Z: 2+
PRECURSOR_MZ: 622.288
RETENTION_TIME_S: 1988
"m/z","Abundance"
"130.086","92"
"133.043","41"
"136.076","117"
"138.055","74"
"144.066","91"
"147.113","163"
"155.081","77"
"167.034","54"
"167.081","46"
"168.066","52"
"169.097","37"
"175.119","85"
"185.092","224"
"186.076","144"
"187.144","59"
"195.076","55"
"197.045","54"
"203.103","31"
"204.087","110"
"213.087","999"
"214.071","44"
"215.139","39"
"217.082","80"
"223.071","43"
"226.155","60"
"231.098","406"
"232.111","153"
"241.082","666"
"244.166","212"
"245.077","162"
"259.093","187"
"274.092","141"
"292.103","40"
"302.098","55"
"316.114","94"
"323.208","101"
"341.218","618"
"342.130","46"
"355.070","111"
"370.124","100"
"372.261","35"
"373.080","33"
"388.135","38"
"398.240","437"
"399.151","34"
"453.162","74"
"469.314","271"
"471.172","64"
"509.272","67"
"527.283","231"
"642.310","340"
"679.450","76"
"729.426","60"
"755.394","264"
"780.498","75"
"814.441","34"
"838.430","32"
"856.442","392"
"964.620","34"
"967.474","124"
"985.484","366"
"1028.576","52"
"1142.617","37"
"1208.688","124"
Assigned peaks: y1-NH3 (130.086), y1 (147.113), int. GP (155.081), int. TL-CO (187.144), int. TL (215.139), int. DE-CO (217.082), y2-H2O (226.155), a2 (231.098), b2-H2O (241.082), y2 (244.166), int. DE (245.077), b2 (259.093), int. DEG (302.098), y3-H2O (323.208), y3 (341.218), b3-H2O (370.124), b3 (388.135), y4 (398.240), int. DEGP (399.151), b4-H2O (471.172), y5-H2O (509.272), y5 (527.283), y6 (642.310), y7 (755.394), y8-H2O (838.430), y8 (856.442), y9-H2O (967.474), y9 (985.484)
Ranked matches:
* [Acetyl]-SEETLDEGPPK (firm)
PTMs: acetylation on the N-terminus
Molecular formula: C52H82N12O23
Theoretical neutral mass: 1242.5616 Da
Matched intensity: 59%
Source protein: Peptidyl-prolyl cis-trans isomerase FKBP3 (FKBP3, Q00688)
Protein positions: 100-110
Precursor neutral mass: 1242.561 Da

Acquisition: Sample organism: Homo sapiens. Conditions of this sample: clinical group: histologically normal; time: fetal; material: ovary; extract: SDS-PAGE gel protein fractionation; method: gel fractionation, LTQ Orbitrap Velos; fraction: 19. Digestion was done with trypsin. Frag. method: HCD.